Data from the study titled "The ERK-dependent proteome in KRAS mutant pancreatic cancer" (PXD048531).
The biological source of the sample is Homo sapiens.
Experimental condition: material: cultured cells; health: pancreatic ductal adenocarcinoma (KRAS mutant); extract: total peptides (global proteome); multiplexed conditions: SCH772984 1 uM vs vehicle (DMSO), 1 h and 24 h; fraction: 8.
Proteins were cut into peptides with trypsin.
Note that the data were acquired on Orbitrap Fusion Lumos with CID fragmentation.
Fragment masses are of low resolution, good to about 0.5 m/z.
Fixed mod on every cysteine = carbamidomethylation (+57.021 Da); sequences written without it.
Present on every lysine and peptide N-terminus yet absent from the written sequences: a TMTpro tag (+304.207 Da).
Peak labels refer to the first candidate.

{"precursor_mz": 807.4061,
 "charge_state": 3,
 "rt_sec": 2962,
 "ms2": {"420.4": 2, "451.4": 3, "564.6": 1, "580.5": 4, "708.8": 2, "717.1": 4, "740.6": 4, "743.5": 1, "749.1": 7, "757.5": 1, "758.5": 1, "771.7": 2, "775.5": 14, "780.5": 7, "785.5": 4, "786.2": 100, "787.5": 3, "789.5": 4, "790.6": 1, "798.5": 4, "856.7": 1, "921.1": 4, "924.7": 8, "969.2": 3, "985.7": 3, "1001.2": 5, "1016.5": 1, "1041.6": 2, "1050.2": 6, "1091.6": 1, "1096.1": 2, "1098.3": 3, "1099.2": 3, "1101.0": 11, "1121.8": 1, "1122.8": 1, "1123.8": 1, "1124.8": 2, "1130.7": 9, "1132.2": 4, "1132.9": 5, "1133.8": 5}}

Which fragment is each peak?
mz,ion
451.4,y3 +EM(ox)R
580.5,y4 +E
749.1,y9 2+
1001.2,y14 2+
420.4,b1 +D
924.7,b6
921.1,b11 2+
985.7,b12 2+ +E
1050.2,b13 2+ +E

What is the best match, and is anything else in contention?
* DAGNFDQNKLEEEM(ox)R (prob. 95%)

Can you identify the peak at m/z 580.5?
Assignment for m/z 580.5: y4, i.e. the last 4 residues (EEMR), charge 1+.

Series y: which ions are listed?
y3, y4, y9 and y14.

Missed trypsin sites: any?
1 left uncut: after K9.

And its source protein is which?
Probable ATP-dependent RNA helicase DDX46 (DDX46, Q7L014), residues 147 to 161.